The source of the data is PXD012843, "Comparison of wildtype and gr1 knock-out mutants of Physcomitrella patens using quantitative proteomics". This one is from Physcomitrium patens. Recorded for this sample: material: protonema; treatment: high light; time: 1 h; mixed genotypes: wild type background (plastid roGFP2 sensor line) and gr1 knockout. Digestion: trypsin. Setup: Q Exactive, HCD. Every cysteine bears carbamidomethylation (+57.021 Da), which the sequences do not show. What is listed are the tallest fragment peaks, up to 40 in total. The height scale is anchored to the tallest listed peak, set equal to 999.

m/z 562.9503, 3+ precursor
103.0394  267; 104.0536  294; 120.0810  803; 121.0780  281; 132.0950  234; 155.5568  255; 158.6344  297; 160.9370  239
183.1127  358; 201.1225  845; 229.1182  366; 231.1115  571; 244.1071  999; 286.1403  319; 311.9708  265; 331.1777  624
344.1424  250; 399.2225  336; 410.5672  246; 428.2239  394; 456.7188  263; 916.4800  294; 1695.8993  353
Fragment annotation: y4 428.22 | y8 916.48 | b2 +LD 229.12 | b3 +D 344.14 | a2 201.12 | imm. F 120.08
Proposed peptides:
* LDDINEAFDLLHSGK 90%
Precursor error: +1.8 ppm; Intensity explained: 32%; Bonds covered: 4 of 14; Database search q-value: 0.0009; Protein match: S-(hydroxymethyl)glutathione dehydrogenase (LOC112294548, A9SCG3); Species: Physcomitrium patens; Neutral mass: 1685.829 Da; Residues whose order the peaks leave open: L1-D2, I4-A7, F8-L11, H12-K15